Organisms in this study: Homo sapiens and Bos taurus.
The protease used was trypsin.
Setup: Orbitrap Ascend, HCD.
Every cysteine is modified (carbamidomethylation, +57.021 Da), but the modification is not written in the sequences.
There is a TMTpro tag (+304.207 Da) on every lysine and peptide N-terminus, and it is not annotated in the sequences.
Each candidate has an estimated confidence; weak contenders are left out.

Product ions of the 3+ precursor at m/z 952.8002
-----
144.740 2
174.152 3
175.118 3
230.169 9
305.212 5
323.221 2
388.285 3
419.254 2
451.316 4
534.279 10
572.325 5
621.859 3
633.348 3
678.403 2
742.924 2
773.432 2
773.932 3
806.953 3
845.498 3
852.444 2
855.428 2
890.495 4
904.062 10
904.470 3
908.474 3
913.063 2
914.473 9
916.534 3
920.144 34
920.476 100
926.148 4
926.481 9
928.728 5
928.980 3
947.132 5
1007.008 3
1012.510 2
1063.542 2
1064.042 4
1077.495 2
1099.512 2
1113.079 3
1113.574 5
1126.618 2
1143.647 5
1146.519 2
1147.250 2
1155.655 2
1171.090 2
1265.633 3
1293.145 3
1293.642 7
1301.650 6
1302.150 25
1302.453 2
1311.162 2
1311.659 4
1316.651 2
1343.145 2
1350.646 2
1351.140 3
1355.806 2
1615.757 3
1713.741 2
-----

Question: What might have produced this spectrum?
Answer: NDVGGGGSES[+79.9663]QELVPRPGGNNK
Conf.: 85%
Alternative assignments: NDVGGGGS[+79.9663]ESQELVPRPGGNNK (15%)

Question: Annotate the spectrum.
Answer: 305.212 (tag ion), 419.254 (b1), 451.316 (y1), 534.279 (b2), 572.325 (y8++), 621.859 (y9++), 633.348 (b3), 678.403 (y10++), 742.924 (y11++), 806.953 (y12++), 890.495 (y6), 920.144 (precursor-H3PO4+++), 920.476 (precursor-H3PO4+++ 13C), 947.132 (precursor-NH3+++), 1063.542 (y19-H3PO4++), 1064.042 (y19-H3PO4++ 13C), 1077.495 (b9), 1113.079 (y20-H3PO4++), 1113.574 (y20-H3PO4++ 13C), 1126.618 (y8-NH3), 1143.647 (y8), 1146.519 (b20++), 1355.806 (y10), 1615.757 (b14-H3PO4), 1713.741 (b14)